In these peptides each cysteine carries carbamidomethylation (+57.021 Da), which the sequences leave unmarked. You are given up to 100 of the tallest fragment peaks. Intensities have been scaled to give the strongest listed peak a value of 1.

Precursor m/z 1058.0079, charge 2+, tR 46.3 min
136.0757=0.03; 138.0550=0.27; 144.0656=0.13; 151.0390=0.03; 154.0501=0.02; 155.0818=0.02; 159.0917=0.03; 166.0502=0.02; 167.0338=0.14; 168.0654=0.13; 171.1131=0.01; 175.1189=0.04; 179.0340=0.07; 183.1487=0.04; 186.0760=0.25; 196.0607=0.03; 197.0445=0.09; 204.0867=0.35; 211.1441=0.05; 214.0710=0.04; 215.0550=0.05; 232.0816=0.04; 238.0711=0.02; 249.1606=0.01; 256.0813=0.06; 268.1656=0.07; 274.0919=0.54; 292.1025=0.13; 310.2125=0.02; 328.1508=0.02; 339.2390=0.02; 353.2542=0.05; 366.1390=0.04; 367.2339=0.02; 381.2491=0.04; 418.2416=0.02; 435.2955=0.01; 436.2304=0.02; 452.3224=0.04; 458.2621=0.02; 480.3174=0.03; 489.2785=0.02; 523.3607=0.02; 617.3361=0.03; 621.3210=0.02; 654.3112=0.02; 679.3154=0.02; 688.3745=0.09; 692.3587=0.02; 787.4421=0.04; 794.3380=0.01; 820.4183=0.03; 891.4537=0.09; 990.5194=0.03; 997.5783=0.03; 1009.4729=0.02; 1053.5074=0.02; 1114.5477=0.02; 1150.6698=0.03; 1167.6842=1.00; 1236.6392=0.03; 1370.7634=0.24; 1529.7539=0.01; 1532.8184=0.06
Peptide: LGPLVAQAAT(+947.32)AR (strong)
Calculated monoisotopic mass: 2114.0002 Da | Backbone bonds with an ion: 8 of 11 | Source protein: Apolipoprotein E (APOE, F6VBP9) | Species: Equus caballus | Observed mass: 2114.001 Da
Fragment ions: 175.1189 y1, 418.2416 y4, 489.2785 y5, 617.3361 y6, 688.3745 y7, 787.4421 y8, 997.5783 y10, 171.1131 b2, 268.1656 b3, 381.2491 b4, 480.3174 b5, 353.2542 a4, 452.3224 a5, 138.0550 oxonium HexNAc fragment, 144.0656 oxonium HexNAc fragment, 168.0654 oxonium HexNAc-2H2O, 186.0760 oxonium HexNAc-H2O, 204.0867 oxonium HexNAc, 274.0919 oxonium NeuAc-H2O, 292.1025 oxonium NeuAc, 366.1390 oxonium HexHexNAc, 1167.6842 Y0, 1370.7634 Y1, 155.0818 internal GP, 183.1487 internal PL-CO, 211.1441 internal PL, 310.2125 internal PLV, 367.2339 internal GPLV

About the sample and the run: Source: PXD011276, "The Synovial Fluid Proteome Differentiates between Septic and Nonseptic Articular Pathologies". The biological material was derived from Equus caballus. Proteins were proteolysed with trypsin. Instrument | Q Exactive.